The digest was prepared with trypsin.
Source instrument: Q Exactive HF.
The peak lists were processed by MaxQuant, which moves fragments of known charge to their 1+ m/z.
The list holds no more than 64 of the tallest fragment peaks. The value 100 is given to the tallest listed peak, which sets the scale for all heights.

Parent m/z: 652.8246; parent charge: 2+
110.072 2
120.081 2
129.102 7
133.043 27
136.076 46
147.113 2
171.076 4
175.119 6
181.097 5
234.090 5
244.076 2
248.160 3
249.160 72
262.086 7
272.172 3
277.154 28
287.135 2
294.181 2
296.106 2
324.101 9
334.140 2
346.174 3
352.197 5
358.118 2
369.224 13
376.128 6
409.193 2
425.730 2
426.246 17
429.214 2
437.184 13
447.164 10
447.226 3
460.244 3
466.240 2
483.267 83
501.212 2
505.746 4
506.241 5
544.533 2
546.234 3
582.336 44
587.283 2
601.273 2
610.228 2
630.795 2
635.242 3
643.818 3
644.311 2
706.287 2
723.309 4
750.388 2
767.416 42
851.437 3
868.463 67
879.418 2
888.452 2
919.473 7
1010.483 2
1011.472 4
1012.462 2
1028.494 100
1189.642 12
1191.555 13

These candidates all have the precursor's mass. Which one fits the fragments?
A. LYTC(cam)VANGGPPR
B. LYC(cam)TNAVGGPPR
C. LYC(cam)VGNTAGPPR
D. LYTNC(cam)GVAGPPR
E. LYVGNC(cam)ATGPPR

LYC(cam)TNAVGGPPR, candidate B.

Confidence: 99%
Annotated peaks: 1028.494 y10+, 483.267 y5+, 249.160 a2+, 868.463 y9+, 136.076 Imm-Y, 582.336 y6+, 767.416 y8+, 277.154 b2+, 133.043 Imm-C(cam), 426.246 y4+, 437.184 b3+, 369.224 y3+, 1191.555 y11+, 447.164 C(cam)TNA internal, 324.101 YC(cam) internal, 262.086 C(cam)T internal, 376.128 C(cam)TN internal, 175.119 y1+, 234.090 C(cam)T-CO internal, 506.241 y10-NH3++, 352.197 y3-NH3+, 1011.472 y10-NH3+, 505.746 y10-H2O++, 723.309 b6+, 851.437 y9-NH3+, 643.818 precursor-H2O++, 272.172 y2+, 425.730 y9-H2O++, 296.106 YC(cam)-CO internal, 706.287 b6-NH3+, 644.311 precursor-NH3++, 466.240 y5-NH3+, 1010.483 y10-H2O+, 750.388 y8-NH3+, 244.076 C(cam)T-H2O internal, 358.118 C(cam)TN-H2O internal, 409.193 a3+, 287.135 TNA internal